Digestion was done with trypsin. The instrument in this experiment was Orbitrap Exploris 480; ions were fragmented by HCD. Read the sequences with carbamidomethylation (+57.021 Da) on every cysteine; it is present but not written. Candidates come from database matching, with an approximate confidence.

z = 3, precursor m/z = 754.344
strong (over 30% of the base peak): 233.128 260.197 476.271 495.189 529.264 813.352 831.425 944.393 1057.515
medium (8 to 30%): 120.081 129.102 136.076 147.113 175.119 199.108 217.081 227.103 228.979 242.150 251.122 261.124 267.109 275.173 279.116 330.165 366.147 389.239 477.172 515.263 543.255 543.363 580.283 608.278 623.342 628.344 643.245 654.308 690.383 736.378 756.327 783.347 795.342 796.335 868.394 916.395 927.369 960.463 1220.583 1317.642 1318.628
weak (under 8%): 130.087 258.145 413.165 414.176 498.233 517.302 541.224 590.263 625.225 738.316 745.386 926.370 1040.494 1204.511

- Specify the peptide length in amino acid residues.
  Residues: 19.

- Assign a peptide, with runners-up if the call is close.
  EHFDNLGMPYPEGEQLEQK 99%

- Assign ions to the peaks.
  1057.515	y9
233.128	internal PY-CO
813.352	b7
944.393	b8
529.264	y9^2
831.425	y7
129.102	y1-H2O
147.113	y1
136.076	Y immonium
960.463	y8
795.342	b7-H2O
261.124	internal PY
1317.642	y11
796.335	b7-NH3
227.103	internal PE
643.245	b5
199.108	internal PE-CO
916.395	a8
267.109	b2
242.150	internal QL
927.369	b8-NH3
756.327	b6
1220.583	y10
120.081	F immonium
654.308	internal PEGEQL
275.173	y2
738.316	b6-H2O
130.087	y1-NH3
258.145	y2-NH3
414.176	b3
1204.511	b10
541.224	internal PEGEQ
1040.494	y9-NH3
625.225	b5-H2O
413.165	internal PEGE
517.302	y4
926.370	b8-H2O